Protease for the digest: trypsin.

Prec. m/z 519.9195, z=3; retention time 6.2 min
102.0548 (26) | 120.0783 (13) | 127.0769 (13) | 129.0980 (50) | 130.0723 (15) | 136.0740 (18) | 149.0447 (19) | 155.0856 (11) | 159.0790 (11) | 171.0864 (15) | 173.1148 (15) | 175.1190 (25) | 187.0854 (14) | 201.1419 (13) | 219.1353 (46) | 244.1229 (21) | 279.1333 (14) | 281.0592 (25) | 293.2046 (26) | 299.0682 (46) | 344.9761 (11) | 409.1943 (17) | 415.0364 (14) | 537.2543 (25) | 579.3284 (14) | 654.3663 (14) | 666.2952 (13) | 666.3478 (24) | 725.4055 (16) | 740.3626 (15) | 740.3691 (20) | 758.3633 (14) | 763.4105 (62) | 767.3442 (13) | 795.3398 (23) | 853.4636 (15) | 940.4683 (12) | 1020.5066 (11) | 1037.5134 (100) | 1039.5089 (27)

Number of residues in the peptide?
Residue count: 13.

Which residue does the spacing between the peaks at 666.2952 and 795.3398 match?
Taking the difference yields 129.0446, in agreement with glutamate (E), residue mass 129.0426.

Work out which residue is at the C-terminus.
Arginine, R.

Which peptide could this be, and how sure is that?
RHDQEEPSGTVFR
Confidence: 99%

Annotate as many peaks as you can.
Imm-E: 102.05
y1: 175.12
b3: 409.19
b4: 537.25
y5: 579.33
b5: 666.30
y7: 763.41
a6: 767.34
b6: 795.34

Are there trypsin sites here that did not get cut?
1, located after R1.

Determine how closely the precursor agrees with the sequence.
Theoretical m/z 519.9183; mass error +2.2 ppm.

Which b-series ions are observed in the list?
b3, b4, b5 and b6.

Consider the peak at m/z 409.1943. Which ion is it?
The peak at m/z 409.1943 is the ion b3, which here means the first 3 residues (RHD), charge 1+.